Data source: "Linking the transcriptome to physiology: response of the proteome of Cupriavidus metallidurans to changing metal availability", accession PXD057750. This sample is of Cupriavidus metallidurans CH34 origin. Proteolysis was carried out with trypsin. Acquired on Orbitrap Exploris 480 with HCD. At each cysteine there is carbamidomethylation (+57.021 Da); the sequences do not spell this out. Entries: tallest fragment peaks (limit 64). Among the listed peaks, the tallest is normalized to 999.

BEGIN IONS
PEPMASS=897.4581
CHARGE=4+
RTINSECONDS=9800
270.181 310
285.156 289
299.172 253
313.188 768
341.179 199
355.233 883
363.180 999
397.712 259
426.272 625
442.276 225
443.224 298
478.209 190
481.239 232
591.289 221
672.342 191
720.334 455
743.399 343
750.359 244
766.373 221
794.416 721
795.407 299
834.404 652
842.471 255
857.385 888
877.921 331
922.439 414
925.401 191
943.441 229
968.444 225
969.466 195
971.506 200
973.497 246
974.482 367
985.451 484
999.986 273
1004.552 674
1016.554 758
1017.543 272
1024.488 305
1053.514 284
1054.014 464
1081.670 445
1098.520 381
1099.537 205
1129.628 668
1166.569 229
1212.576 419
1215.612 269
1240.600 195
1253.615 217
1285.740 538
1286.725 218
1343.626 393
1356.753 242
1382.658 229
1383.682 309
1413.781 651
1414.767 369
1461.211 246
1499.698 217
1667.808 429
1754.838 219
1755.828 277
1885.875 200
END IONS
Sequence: LLQALQGVADVETHLLMSPAGVMNLQHELDMGR
Match probability: 99%
Competing matches: none found
Formula: C154H256N44O48S3
Theoretical neutral mass: 3585.8106 Da
Precursor error: -2.0 ppm
Explained intensity: 48%
Cleavages seen: 17 of 32
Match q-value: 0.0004
Protein match: Flavin prenyltransferase UbiX (ubiX, Q1LIE9)
Species: Cupriavidus metallidurans
Precursor neutral mass: 3585.803 Da
Residues the ladder does not order: L1-Q3, L5-V8, A9-L15, P19-A20, G21-V22, M31-R33
Fragment ions: 363.180 [y3] | 857.385 [y7] | 355.233 [b3] | 313.188 [internal-LQA] | 834.404 [y15(2+)] | 426.272 [b4] | 985.451 [y8] | 720.334 [y6] | 1667.808 [y15] | 1212.576 [y10] | 1343.626 [y11] | 1098.520 [y9] | 877.921 [y16(2+)] | 285.156 [internal-QGV] | 1755.828 [y16 isotope] | 999.986 [y18(2+)] | 842.471 [b16-18(2+)] | 299.172 [internal-LQG] | 750.359 [y13(2+)] | 481.239 [internal-ETHL] | 1166.569 [y21-18(2+)] | 1382.658 [y25(2+)] | 943.441 [y17(2+)] | 591.289 [y5] | 1754.838 [y16] | 1499.698 [y13] | 1885.875 [y17] | 478.209 [y4]